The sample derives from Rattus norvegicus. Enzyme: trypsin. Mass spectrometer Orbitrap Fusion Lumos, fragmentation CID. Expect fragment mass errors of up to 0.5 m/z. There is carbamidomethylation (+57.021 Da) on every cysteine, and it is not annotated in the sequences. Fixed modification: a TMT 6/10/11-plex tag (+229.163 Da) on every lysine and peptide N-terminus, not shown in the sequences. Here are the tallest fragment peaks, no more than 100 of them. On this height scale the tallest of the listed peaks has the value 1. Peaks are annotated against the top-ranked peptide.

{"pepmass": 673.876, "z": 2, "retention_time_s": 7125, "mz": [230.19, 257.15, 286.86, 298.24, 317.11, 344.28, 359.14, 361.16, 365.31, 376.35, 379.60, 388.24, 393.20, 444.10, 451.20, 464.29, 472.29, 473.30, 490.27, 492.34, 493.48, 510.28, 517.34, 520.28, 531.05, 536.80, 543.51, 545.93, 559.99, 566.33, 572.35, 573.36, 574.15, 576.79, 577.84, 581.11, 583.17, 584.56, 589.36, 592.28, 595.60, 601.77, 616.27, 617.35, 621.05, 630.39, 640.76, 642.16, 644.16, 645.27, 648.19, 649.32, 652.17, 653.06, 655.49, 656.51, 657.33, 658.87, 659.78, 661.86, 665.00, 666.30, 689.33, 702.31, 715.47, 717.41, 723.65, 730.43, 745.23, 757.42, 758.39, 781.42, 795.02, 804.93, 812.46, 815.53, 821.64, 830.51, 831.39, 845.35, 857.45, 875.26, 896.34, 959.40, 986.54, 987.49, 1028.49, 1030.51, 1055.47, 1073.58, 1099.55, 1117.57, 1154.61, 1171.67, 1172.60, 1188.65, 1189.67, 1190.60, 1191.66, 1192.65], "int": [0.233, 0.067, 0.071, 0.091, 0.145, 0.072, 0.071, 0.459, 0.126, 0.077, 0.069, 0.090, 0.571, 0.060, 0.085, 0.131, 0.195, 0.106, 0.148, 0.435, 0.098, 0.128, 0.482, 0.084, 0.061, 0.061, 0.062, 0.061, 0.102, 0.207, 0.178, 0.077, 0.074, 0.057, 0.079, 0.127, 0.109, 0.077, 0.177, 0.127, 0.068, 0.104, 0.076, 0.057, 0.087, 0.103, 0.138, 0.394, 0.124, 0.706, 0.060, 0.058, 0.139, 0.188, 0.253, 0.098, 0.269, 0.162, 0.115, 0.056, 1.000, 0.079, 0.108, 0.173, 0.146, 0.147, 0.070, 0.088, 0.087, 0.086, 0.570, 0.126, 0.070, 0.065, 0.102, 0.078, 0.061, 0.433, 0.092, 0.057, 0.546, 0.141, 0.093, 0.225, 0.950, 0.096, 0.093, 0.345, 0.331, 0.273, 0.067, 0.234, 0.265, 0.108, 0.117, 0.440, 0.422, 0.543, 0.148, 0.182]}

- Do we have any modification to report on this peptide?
  Negative.

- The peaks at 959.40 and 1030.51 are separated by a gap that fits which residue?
  The separation is 71.11, consistent with alanine (A) at residue mass 71.04.

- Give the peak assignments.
  257.15 (y(2)-NH3), 317.11 (b(1)), 361.16 (y(3)), 388.24 (b(2)), 490.27 (y(4)), 517.34 (b(3)), 589.36 (y(5)), 645.27 (b(4)), 665.00 (precursor-H2O 2+), 702.31 (y(6)), 730.43 (a(5)), 758.39 (b(5)), 812.46 (y(7)-H2O), 830.51 (y(7)), 831.39 (y(7) 13C), 857.45 (b(6)), 959.40 (y(8)), 986.54 (b(7)), 987.49 (b(7) 13C), 1030.51 (y(9)), 1055.47 (b(8)-H2O), 1073.58 (b(8)), 1154.61 (b(9)-H2O), 1172.60 (b(9))

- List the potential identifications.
  #1 SAEQIVESVR (99%)

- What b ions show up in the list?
  b1, b2, b3, b4, b5, b6, b7, b8 and b9.